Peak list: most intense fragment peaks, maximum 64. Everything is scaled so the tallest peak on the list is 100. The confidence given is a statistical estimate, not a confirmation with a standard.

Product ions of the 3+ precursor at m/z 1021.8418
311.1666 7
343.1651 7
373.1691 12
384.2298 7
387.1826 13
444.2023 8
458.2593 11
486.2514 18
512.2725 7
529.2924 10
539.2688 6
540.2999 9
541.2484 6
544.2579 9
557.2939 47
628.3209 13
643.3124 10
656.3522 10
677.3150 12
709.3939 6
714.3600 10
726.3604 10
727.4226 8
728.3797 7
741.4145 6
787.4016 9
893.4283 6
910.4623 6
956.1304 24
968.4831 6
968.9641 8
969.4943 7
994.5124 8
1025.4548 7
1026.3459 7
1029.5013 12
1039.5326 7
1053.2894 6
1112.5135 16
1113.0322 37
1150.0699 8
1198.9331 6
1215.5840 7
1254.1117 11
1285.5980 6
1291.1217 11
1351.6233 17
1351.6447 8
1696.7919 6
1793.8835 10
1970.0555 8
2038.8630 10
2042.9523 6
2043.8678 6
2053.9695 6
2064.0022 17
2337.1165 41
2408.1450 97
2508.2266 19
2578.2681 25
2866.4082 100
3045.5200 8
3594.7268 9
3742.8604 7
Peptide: AVSDLAVALC(cam)QAAVTIEPQTGPC(cam)AVHC(cam)PK - fairly confident
Monoisotopic mass: 3062.4987 Da; Mass error: +1.6 ppm; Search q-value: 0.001; Protein's organism: Mus musculus; Neutral mass: 3062.504 Da; Residues the ladder does not order: A1-D4, V14-E17, P18-T20, G21-V25, H26-K29
Fragment annotation: 373.1691 b4; 458.2593 a5; 486.2514 b5; 541.2484 y4; 557.2939 b6; 656.3522 b7; 709.3939 b8-H2O; 968.4831 y18 2+; 1025.4548 y9; 1112.5135 y20 2+; 1254.1117 y23 2+; 1351.6233 y12; 1793.8835 y16; 2064.0022 y19; 2337.1165 y21; 2408.1450 y22; 2578.2681 y24

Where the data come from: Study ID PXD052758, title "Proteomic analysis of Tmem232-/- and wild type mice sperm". The analysed material came from Mus musculus. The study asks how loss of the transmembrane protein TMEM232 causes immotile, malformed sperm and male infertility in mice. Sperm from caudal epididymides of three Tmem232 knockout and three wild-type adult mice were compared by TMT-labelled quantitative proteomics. Recorded for this sample: material: sperm from caudal epididymis; time: 8 weeks old; multiplexed genotypes: Tmem232 knockout and wild type. Digestion was done with trypsin. Tandem mass spectra were obtained on timsTOF Pro. Processing: isotope clusters collapsed and converted to charge 1; other peaks left as measured.